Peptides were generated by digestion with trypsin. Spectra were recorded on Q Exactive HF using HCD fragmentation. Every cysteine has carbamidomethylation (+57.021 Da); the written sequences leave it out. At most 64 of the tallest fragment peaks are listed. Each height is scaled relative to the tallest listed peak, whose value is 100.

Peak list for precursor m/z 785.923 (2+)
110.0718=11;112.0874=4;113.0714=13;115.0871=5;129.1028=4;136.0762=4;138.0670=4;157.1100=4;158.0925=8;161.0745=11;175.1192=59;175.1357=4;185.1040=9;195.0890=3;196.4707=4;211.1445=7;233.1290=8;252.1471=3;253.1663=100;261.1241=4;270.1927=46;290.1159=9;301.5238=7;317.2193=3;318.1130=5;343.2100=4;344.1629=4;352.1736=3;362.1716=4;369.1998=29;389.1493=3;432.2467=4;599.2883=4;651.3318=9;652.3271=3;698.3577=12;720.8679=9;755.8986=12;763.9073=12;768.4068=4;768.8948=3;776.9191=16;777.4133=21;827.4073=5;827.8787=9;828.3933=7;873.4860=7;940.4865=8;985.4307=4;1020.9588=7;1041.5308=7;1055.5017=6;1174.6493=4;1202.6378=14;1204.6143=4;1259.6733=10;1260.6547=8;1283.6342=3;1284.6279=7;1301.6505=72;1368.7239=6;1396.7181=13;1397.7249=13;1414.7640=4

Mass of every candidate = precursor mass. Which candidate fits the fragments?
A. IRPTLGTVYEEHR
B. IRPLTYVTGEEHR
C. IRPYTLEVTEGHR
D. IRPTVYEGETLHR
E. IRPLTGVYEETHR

C: IRPYTLEVTEGHR. Matched fragment ions of the b and y series: 7 for A, 8 for B, 15 for C, 7 for D and 7 for E.

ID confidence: almost certain
Fragment assignments: 175.1192: y1, 369.1998: y3, 599.2883: y5, 698.3577: y6, 827.4073: y7, 940.4865: y8, 1041.5308: y9, 1204.6143: y10, 1301.6505: y11, 651.3318: y11^2, 270.1927: b2, 873.4860: b7, 1202.6378: b10, 1259.6733: b11, 1396.7181: b12, 157.1100: y1-18, 158.0925: y1-17, 352.1736: y3-17, 1283.6342: y11-18, 1284.6279: y11-17, 720.8679: y12-17^2, 253.1663: b2-17, 1174.6493: a10, 1368.7239: a12, 776.9191: p-18^2, 777.4133: p-17^2, 195.0890: int. GH, 233.1290: int. PY-28, 261.1241: int. PY, 344.1629: int. PYT-18, 362.1716: int. PYT, 110.0718: immonium H, 112.0874: immonium R-17, 136.0762: immonium Y, 1397.7249: b12 iso1